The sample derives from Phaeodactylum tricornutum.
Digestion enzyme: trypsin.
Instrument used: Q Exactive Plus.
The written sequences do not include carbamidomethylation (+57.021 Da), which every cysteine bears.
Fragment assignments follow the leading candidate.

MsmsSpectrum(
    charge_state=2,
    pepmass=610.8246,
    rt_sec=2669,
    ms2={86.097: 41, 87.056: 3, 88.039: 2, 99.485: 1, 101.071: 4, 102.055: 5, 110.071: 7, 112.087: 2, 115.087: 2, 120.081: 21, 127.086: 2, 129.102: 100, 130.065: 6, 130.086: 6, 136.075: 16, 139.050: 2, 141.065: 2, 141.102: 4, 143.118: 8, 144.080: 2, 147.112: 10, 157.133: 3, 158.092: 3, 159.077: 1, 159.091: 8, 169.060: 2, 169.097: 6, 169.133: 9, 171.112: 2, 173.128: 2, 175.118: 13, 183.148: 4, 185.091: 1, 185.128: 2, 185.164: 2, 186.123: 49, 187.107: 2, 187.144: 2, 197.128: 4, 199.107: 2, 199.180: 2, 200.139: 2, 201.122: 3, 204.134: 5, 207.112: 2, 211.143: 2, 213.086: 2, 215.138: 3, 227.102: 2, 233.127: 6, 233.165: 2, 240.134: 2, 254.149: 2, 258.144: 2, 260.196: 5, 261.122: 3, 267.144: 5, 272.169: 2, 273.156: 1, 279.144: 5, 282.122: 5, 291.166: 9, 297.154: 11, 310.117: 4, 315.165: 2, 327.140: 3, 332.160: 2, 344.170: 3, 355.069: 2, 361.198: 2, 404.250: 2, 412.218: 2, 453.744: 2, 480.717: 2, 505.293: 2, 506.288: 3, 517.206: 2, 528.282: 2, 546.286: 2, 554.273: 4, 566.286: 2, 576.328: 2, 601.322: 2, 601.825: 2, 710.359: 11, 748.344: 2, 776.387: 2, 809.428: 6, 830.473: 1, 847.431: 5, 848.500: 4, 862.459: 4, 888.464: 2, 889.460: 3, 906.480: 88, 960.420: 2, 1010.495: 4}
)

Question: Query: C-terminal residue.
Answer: Lysine, written K.

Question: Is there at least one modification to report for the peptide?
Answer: No, there is none to report.

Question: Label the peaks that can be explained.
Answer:
147.112  y1
260.196  y2
776.387  y6
847.431  y7
1010.495  y8
554.273  y9++
211.143  b2
129.102  y1-H2O
130.086  y1-NH3
183.148  a2
86.097  immonium L/I
88.039  immonium D
101.071  immonium Q
136.075  immonium Y

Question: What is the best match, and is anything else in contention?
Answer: IPYACLQDIK
Estimated confidence: strong, 90%

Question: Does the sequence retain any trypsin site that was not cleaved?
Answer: It has none.